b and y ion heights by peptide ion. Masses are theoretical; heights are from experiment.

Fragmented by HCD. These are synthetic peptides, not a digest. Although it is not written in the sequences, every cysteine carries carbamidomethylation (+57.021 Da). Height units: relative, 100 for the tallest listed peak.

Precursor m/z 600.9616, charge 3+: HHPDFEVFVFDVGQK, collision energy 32
<peaks>
(693.3566;100.00) [y6]
(763.3158;74.02) [b6]
(862.3842;66.02) [b7]
(275.1251;60.99) [b2]
(792.4250;54.00) [y7]
(939.4935;42.99) [y8]
(431.2613;39.99) [y4]
(382.1616;37.01) [b6 2+]
(546.2882;31.01) [y5]
(332.1928;29.00) [y3]
(1009.4526;27.00) [b8]
(431.6957;21.00) [b7 2+]
(487.2048;13.00) [b4]
(634.2732;13.00) [b5]
(505.2299;10.00) [b8 2+]
(147.1128;7.00) [y1]
(317.6403;6.00) [b5 2+]
(1038.5619;6.00) [y9]
(244.1060;5.00) [b4 2+]
(275.1714;4.00) [y2]
(347.1819;3.00) [y6 2+]
(554.7642;3.00) [b9 2+]
(1108.5210;3.00) [b9]
(396.7162;2.00) [y7 2+]
(470.2504;1.00) [y8 2+]
</peaks>

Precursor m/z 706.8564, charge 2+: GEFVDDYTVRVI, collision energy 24
<peaks>
(980.5048;100.00) [y8]
(334.1397;50.98) [b3]
(1079.5731;34.01) [y9]
(387.2714;32.01) [y3]
(613.8244;29.00) [y10 2+]
(587.3875;28.00) [y5]
(865.4778;24.00) [y7]
(433.2082;22.00) [b4]
(1182.5426;18.99) [b10]
(750.4509;18.01) [y6]
(591.7749;17.00) [b10 2+]
(231.1703;16.00) [y2]
(486.3398;14.00) [y4]
(187.0713;13.00) [b2]
(1226.6416;12.00) [y10]
(641.3091;11.00) [b11 2+]
(927.3730;9.00) [b8]
(826.3254;7.00) [b7]
(663.2620;5.00) [b6]
(1026.4415;5.00) [b9]
(548.2351;4.00) [b5]
(678.3457;4.00) [y11 2+]
(132.1019;3.00) [y1]
</peaks>

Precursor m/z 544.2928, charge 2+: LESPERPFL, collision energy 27
<peaks>
(845.4516;100.00) [y7]
(243.1339;85.01) [b2]
(758.4196;54.00) [y6]
(379.7134;48.00) [y6 2+]
(423.2294;32.01) [y7 2+]
(330.1660;18.01) [b3]
(974.4942;13.00) [y8]
(661.3668;9.00) [y5]
(376.2231;7.00) [y3]
(532.3242;6.00) [y4]
(956.4836;5.00) [b8]
(132.1019;4.00) [y1]
(712.3624;3.00) [b6]
(405.2112;2.00) [b7 2+]
(478.7455;2.00) [b8 2+]
(279.1703;1.00) [y2]
</peaks>

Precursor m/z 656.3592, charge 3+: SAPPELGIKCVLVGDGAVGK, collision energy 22
<peaks>
(905.0005;100.00) [y18 2+]
(856.4742;45.45) [y17 2+]
(603.3097;36.38) [y7]
(159.0764;27.28) [b2]
(702.3781;27.28) [y8]
(633.3497;18.19) [b12 2+]
(815.4622;18.19) [y9]
(682.8840;9.09) [b13 2+]
</peaks>

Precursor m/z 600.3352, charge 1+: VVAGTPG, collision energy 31
<peaks>
(173.0921;100.00) [y2]
(199.1441;46.00) [b2]
(428.2504;21.00) [b5]
(270.1812;15.00) [b3]
(274.1397;15.00) [y3]
(327.2027;13.00) [b4]
(402.1983;2.00) [y5]
</peaks>

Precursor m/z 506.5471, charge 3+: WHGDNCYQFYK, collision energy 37
<peaks>
(147.1128;100.00) [y1]
(310.1761;91.99) [y2]
(324.1455;87.99) [b2]
(457.2445;58.98) [y3]
(610.2368;34.01) [b5]
(585.3031;33.01) [y4]
(496.1939;32.01) [b4]
(770.2675;26.00) [b6]
(748.3665;23.00) [y5]
(305.6221;16.00) [b5 2+]
(381.1670;10.00) [b3]
(385.6374;4.00) [b6 2+]
(933.3308;3.00) [b7]
(908.3971;2.00) [y6]
(191.0871;1.00) [b3 2+]
</peaks>

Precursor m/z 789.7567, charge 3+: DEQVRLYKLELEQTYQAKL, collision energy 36
<peaks>
(904.4523;100.00) [b7]
(260.1969;81.01) [y2]
(1032.5472;50.00) [b8]
(573.3193;40.99) [b9 2+]
(628.3049;39.99) [b5]
(741.3890;38.99) [b6]
(373.1354;37.01) [b3]
(331.2340;35.01) [y3]
(637.8406;34.01) [b10 2+]
(245.0768;31.01) [b2]
(622.3559;23.00) [y5]
(980.5048;22.00) [y8]
(851.4622;21.00) [y7]
(723.4036;20.00) [y6]
(822.9332;16.00) [b13 2+]
(459.2926;15.00) [y4]
(1274.6740;15.00) [b10]
(694.3826;14.00) [b11 2+]
(1093.5887;13.00) [y9]
(1145.6313;13.00) [b9]
(132.1019;9.00) [y1]
(758.9039;9.00) [b12 2+]
(873.4570;8.00) [b14 2+]
(1222.6313;8.00) [y10]
(1387.7579;7.00) [b11]
(954.9887;6.00) [b15 2+]
(1019.0180;6.00) [b16 2+]
(516.7773;5.00) [b8 2+]
(1054.5366;5.00) [b17 2+]
(472.2038;4.00) [b4]
(813.9405;4.00) [y13 2+]
</peaks>

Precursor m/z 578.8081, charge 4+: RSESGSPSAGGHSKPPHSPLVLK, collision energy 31
<peaks>
(604.2686;100.00) [b6]
(685.0118;66.65) [b21 3+]
(147.1128;52.39) [y1]
(722.7065;42.85) [b22 3+]
(727.4174;42.85) [y14 2+]
(651.9890;38.09) [b20 3+]
(762.9359;33.33) [y15 2+]
(806.4519;33.33) [y16 2+]
(987.5986;33.33) [y9]
(517.2365;28.56) [b5]
(656.4341;28.56) [y6]
(260.1969;23.80) [y2]
(485.2806;23.80) [y14 3+]
(494.3029;23.80) [y9 2+]
(552.9327;23.80) [b17 3+]
(581.9434;23.80) [b18 3+]
(788.3533;23.80) [b8]
(447.2664;19.04) [y12 3+]
(569.4021;19.04) [y5]
(663.3133;19.04) [b14 2+]
(508.9597;14.28) [y15 3+]
(601.8664;14.28) [y11 2+]
(854.9783;14.28) [y17 2+]
(973.4333;14.28) [b11]
(302.6379;9.52) [b6 2+]
(373.1830;9.52) [b3]
(555.7498;9.52) [b12 2+]
(599.2658;9.52) [b13 2+]
(670.3959;9.52) [y12 2+]
(698.9066;9.52) [y13 2+]
(793.4930;9.52) [y7]
(872.4115;9.52) [b18 2+]
(351.1643;4.76) [b7 2+]
(394.6803;4.76) [b8 2+]
(397.2502;4.76) [y7 2+]
(458.7096;4.76) [b10 2+]
(760.3660;4.76) [b16 2+]
(859.3904;4.76) [b9]
(890.5458;4.76) [y8]
</peaks>